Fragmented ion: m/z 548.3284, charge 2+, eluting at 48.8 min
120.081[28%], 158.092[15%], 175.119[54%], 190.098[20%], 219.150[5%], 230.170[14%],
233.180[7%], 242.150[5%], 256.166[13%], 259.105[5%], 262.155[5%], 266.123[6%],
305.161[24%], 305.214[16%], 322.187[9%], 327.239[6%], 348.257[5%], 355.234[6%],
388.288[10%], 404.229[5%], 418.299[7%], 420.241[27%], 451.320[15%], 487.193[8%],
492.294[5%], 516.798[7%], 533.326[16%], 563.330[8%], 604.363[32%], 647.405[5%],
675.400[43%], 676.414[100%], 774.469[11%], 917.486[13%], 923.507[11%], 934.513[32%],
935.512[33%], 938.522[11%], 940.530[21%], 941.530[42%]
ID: [TMTpro]-DIAAVFR (0.99)
Chemical formula: C44[13C]7H83N11[15N]2O13; Calculated monoisotopic mass: 1094.6409 Da; Precursor mass error: +1.2 ppm; Matched intensity: 60%; Backbone bonds with an ion: 6 of 6; From protein: Large ribosomal subunit protein uL10m (Mrpl10, P0C2C4); Residues: 86-92; Neutral mass: 1094.642 Da; Stretches of unproven order: none
Fragment ions: 175.119 y1+, 322.187 y2+, 492.294 y4+, 563.330 y5+, 676.414 y6+, 420.241 b1+, 533.326 b2+, 604.363 b3+, 675.400 b4+, 774.469 b5+, 158.092 y1-NH3+, 305.161 y2-NH3+, 404.229 y3-NH3+, 647.405 a4+, 242.150 int AAV, 256.166 int IAA, 355.234 int IAAV, 120.081 immonium F, 305.214 whole tag

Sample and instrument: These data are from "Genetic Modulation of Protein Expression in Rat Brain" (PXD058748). Sample organism: Rattus norvegicus. Recorded for this sample: material: whole brain. Protease: trypsin. Fragmentation: HCD; instrument: Orbitrap Fusion.